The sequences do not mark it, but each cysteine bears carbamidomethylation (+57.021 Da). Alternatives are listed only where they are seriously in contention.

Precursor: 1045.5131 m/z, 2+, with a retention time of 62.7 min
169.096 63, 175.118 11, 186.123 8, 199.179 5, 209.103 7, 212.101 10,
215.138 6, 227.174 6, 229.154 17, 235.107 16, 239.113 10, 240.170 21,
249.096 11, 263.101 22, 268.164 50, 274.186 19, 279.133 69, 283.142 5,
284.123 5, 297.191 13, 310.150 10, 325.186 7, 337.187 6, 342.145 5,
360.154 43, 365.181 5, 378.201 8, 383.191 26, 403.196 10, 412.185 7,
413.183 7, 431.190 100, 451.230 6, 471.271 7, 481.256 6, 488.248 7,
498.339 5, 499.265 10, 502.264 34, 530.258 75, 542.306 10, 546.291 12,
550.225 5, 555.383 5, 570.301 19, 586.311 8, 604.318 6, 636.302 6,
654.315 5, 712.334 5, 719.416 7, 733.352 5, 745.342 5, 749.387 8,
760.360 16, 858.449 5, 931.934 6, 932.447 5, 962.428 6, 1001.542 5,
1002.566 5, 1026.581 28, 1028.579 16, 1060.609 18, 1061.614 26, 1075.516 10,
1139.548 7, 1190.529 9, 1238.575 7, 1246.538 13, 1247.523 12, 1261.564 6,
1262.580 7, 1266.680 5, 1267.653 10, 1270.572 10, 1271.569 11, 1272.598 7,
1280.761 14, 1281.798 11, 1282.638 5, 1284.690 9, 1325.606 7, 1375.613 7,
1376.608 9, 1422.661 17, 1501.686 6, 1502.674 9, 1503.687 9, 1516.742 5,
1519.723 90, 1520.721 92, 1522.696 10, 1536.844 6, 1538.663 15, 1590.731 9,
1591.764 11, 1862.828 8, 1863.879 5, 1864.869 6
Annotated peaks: 175.118 is y(1) +R | 604.318 is y(4) +W[+15.9949]VQ | 733.352 is y(5) +E | 962.428 is y(7) +ND | 1075.516 is y(8) +L | 1190.529 is y(9) +D | 1261.564 is y(10) +A | 1376.608 is y(11) +D | 1863.879 is y(16) | 932.447 is y(16)²⁺ | 227.174 is b(2) +II | 586.311 is y(4)-H2O | 199.179 is a(2) | 1864.869 is y(16) isotope
Sequence: IIPGGIYDADLNDEW[+15.9949]VQR (40%)

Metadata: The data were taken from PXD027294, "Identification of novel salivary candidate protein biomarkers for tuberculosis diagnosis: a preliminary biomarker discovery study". Sample source (organism): Homo sapiens. Experimental condition: material: saliva. Digestion: trypsin. MS/MS on Q Exactive, fragmentation by HCD.